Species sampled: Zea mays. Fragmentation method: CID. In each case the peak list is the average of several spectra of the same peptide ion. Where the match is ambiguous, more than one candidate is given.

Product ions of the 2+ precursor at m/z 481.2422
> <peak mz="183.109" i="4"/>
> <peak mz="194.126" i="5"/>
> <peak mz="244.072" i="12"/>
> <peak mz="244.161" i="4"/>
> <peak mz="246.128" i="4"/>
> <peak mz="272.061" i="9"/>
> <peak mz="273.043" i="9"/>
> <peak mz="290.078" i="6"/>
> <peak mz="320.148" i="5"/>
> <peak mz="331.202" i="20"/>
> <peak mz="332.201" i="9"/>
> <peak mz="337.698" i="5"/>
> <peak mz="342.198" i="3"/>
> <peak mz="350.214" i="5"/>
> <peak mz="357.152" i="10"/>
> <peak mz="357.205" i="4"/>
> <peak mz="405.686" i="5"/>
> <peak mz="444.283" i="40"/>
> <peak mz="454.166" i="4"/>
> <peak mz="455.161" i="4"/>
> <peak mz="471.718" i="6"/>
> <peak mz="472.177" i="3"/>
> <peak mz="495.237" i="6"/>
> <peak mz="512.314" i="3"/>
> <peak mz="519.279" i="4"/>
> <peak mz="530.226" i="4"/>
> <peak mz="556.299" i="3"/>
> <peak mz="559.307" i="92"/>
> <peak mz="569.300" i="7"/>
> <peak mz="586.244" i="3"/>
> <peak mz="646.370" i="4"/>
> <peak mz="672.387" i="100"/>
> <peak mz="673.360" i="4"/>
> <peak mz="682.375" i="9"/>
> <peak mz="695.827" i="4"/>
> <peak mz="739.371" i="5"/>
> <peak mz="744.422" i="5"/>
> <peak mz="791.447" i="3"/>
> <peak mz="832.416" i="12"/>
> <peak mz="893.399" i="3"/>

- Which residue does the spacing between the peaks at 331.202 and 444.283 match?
  Gap 113.081: leucine or isoleucine (L/I), residue mass 113.084.

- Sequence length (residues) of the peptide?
  It contains 8 residues.

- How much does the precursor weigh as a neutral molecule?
  960.470 Da, from (m/z − 1.00728) × 2.

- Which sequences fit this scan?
  EC[Carbamidomethyl]IDLGVR
Match confidence: 99%

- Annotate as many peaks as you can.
  y3+ at 331.202, y4+ at 444.283, y5+ at 559.307, y6+ at 672.387, y7+ at 832.416, b2+ at 290.078, b2-H2O+ at 272.061, internal IDL at 342.198, y3+ 13C at 332.201

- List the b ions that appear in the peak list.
  b2.

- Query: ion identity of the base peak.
  Peak at m/z 672.387, assigned y6+: the last 6 residues (IDLGVR), charge 1+.

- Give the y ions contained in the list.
  y3, y4, y5, y6 and y7.

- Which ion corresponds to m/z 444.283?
  Peak m/z 444.283 -> y4+: the last 4 residues (LGVR), charge 1+.